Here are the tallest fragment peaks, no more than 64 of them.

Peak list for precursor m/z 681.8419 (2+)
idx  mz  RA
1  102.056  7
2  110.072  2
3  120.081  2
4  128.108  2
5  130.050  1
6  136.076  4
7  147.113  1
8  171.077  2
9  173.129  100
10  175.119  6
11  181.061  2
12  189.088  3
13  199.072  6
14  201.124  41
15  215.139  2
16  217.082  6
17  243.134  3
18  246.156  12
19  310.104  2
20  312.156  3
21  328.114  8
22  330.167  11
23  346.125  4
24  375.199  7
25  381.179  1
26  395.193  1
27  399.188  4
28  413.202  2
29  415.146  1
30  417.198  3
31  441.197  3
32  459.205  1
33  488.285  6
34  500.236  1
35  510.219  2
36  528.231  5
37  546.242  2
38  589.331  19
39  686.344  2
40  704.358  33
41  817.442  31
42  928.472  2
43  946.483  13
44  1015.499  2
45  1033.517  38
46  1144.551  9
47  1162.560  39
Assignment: SIESEIDTLEAR (99%)
Precursor mass error: +1.3 ppm
Share of listed intensity explained: 94%
Bond coverage: 10 of 11
Species: Photorhabdus laumondii
Measured neutral mass: 1361.669 Da
Matched peaks:
| m/z | ion |
|---|---|
| 102.056 | Imm-E |
| 173.129 | a2 |
| 175.119 | y1 |
| 189.088 | int. ES-CO |
| 199.072 | int. ES-H2O |
| 201.124 | b2 |
| 215.139 | int. TL |
| 217.082 | int. ES |
| 243.134 | int. IE |
| 246.156 | y2 |
| 312.156 | b3-H2O |
| 328.114 | int. ESE-H2O |
| 330.167 | b3 |
| 346.125 | int. ESE |
| 375.199 | y3 |
| 399.188 | b4-H2O |
| 417.198 | b4 |
| 459.205 | int. IESE |
| 488.285 | y4 |
| 528.231 | b5-H2O |
| 546.242 | b5 |
| 589.331 | y5 |
| 686.344 | y6-H2O |
| 704.358 | y6 |
| 817.442 | y7 |
| 928.472 | y8-H2O |
| 946.483 | y8 |
| 1015.499 | y9-H2O |
| 1033.517 | y9 |
| 1144.551 | y10-H2O |
| 1162.560 | y10 |

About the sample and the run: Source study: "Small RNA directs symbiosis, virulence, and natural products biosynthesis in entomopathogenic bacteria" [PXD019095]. Derived from Photorhabdus laumondii. The enzyme used for digestion was trypsin. The instrument in this experiment was Q Exactive.